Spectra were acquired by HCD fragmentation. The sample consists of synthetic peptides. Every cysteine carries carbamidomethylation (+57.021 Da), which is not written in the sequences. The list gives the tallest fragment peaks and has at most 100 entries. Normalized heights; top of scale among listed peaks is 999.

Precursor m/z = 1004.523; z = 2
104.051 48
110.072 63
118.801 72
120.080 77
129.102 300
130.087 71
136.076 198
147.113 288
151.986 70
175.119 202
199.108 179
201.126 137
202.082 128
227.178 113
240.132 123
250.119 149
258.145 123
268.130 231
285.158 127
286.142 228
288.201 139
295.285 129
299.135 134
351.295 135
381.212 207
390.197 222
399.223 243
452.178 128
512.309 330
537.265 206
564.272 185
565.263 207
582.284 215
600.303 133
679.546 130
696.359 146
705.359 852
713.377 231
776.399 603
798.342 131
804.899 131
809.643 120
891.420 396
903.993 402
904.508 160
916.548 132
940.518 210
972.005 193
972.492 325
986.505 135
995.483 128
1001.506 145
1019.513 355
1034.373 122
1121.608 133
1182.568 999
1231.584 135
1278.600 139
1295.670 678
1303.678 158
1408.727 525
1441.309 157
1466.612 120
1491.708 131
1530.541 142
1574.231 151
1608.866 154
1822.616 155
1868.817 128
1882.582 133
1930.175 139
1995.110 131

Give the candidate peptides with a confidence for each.
NSPTSLLIYKDAPAFNEK 99%

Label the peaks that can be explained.
y(1) = 147.113, y(3) = 390.197, y(4) = 537.265, y(6) = 705.359, y(7) = 776.399, y(8) = 891.420, y(9) = 1019.513, y(10) = 1182.568, y(11) = 1295.670, y(12) = 1408.727, y(14) = 1608.866, y(16) 2+ = 903.993, b(2) = 202.082, b(3) = 299.135, b(6) = 600.303, b(7) = 713.377, b(12) = 1303.678, y(1)-H2O = 129.102, y(1)-NH3 = 130.087, y(2)-H2O = 258.145, y(9)-H2O = 1001.506, b(6)-H2O = 582.284, b(7)-NH3 = 696.359, b(9)-NH3 = 972.492, internal PT = 199.108, internal APA = 240.132, internal SPT-H2O = 268.130, internal SPT = 286.142, internal PTSL = 399.223, internal PTSLL = 512.309, Imm-F = 120.080, Imm-Y = 136.076